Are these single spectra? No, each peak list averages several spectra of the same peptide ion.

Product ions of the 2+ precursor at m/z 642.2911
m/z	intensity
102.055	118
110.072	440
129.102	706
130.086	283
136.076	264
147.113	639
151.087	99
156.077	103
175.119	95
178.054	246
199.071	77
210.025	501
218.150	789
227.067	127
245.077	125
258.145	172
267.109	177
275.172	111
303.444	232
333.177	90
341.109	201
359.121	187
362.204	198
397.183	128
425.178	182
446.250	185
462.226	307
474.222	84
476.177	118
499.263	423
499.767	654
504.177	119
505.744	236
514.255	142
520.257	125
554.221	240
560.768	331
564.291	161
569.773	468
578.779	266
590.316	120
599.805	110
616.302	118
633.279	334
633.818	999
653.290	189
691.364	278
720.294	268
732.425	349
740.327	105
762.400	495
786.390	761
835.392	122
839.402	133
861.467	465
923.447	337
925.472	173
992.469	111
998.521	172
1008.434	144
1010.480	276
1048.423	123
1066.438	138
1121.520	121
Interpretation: EDNYATKEDAK
Estimated confidence: 99%
Modified residues: none | Source protein: Acetate kinase (ackA, P0A6A3) | Residues: 290-300
Assignments: 102.055 = a1, 129.102 = y1-H2O, 130.086 = y1-NH3, 136.076 = imm. Y, 147.113 = y1, 218.150 = y2, 227.067 = b2-H2O, 245.077 = b2, 333.177 = y3, 341.109 = b3-H2O, 359.121 = b3, 462.226 = y4, 474.222 = TKED internal, 504.177 = b4-H2O, 520.257 = y9^2, 590.316 = y5, 691.364 = y6, 762.400 = y7, 925.472 = y8, 1048.423 = b9-H2O, 1066.438 = b9

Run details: The sample was obtained from Escherichia coli. Frag. method: HCD.